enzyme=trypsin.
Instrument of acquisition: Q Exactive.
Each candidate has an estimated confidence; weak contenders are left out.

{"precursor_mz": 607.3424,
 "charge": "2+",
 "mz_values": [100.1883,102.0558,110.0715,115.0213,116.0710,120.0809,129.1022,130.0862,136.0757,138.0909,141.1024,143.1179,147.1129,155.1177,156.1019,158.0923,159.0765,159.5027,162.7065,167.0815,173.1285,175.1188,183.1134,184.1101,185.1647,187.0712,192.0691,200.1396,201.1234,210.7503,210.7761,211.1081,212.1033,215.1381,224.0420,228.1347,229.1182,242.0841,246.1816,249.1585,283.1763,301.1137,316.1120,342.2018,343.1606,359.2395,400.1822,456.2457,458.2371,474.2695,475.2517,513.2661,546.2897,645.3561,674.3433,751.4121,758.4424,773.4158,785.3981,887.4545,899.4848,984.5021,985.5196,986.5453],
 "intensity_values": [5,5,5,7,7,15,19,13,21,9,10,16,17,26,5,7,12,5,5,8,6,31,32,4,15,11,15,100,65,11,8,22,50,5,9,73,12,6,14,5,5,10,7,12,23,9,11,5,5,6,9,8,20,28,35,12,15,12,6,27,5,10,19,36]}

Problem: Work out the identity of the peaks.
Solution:
147.11  y1
246.18  y2
475.25  y4
546.29  y5
645.36  y6
758.44  y7
986.55  y9
228.13  b2
343.16  b3
456.25  b4
129.10  y1-H2O
130.09  y1-NH3
211.11  b2-NH3
200.14  a2
301.11  int(AND)
342.20  int(LDL)
400.18  int(VAND)

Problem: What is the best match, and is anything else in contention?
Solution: NLDLIVANDVK
Reliability: 99%
Could also be: none

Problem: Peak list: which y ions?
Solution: y1, y2, y4, y5, y6, y7 and y9.

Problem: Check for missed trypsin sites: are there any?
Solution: No missed sites.

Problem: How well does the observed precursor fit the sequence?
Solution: Using the theoretical m/z of 607.3430, one obtains an error of -1.0 ppm.